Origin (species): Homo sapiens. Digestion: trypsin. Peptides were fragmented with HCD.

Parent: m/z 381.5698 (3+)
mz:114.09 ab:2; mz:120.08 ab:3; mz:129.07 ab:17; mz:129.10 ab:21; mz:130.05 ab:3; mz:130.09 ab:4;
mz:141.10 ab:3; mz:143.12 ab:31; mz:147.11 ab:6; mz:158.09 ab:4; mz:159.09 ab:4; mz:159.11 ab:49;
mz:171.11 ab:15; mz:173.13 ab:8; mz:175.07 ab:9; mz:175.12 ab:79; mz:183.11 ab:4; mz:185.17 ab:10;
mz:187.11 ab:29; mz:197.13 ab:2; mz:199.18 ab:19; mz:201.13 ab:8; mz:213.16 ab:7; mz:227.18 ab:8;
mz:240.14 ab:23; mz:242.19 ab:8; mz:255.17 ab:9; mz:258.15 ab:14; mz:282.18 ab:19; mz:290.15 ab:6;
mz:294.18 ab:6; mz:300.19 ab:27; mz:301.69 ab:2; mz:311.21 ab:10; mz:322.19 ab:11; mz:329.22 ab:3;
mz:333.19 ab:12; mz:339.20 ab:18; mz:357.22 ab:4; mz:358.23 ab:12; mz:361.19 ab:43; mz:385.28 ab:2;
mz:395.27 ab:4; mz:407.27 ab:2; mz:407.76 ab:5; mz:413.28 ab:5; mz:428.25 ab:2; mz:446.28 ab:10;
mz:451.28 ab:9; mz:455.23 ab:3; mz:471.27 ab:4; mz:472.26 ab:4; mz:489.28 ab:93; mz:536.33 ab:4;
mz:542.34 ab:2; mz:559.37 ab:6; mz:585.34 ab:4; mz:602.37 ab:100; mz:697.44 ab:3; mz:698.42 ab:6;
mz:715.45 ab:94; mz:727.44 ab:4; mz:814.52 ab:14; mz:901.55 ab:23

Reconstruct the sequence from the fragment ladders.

The precursor ion (m/z 381.5698, charge 3+) has a neutral mass of 1141.688 Da.

Here is the y series, read from the C-terminus and starting from water plus a proton (19.018):
y1 175.12: +156.10 = R
y2 290.15: +115.03 = D
y3 361.19: +71.04 = A
y4 489.28: +128.09 = K
y5 602.37: +113.09 = L/I
y6 715.45: +113.08 = L/I
y7 814.52: +99.07 = V
y8 901.55: +87.03 = S
Remainder from the last y ion to MH+: 241.14 = perhaps L/I + Q (order unknown)

b ions: N-terminus first, starting mass one proton (1.007):
b? 129.07: +128.06 = perhaps Q, or A + G (order unknown)
b? 428.25: +299.18 = perhaps L/I + W (order unknown)

Joining the ladders at b 129.07 and y 901.55: 113.08 = L/I

From these steps alone: {128.06}LSVLLKADR. L = Leu or Ile.

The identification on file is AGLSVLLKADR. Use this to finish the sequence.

AG weighs 128.059, for the gap of 128.06.
Its calculated mass is 1141.682 Da, and the precursor gives 1141.688.

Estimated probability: 99%
Assigned peaks: 175.12 -> y_1; 290.15 -> y_2; 361.19 -> y_3; 489.28 -> y_4; 602.37 -> y_5; 301.69 -> y_5 2+; 715.45 -> y_6; 358.23 -> y_6 2+; 814.52 -> y_7; 407.76 -> y_7 2+; 901.55 -> y_8; 451.28 -> y_8 2+; 536.33 -> y_10 2+; 129.07 -> b_2; 428.25 -> b_5; 158.09 -> y_1-NH3; 471.27 -> y_4-H2O; 472.26 -> y_4-NH3; 585.34 -> y_5-NH3; 697.44 -> y_6-H2O; 698.42 -> y_6-NH3; 143.12 -> internal-GL-CO; 159.11 -> internal-SV-CO; 171.11 -> internal-GL; 173.13 -> internal-LS-CO; 183.11 -> internal-LS-H2O; 185.17 -> internal-VL-CO; 187.11 -> internal-SV; 199.18 -> internal-LL-CO; 201.13 -> internal-LS; 213.16 -> internal-VL; 227.18 -> internal-LL; 240.14 -> internal-GLS-H2O; 242.19 -> internal-LK; 258.15 -> internal-GLS; 282.18 -> internal-LSV-H2O; 300.19 -> internal-LSV; 357.22 -> internal-GLSV; 413.28 -> internal-LSVL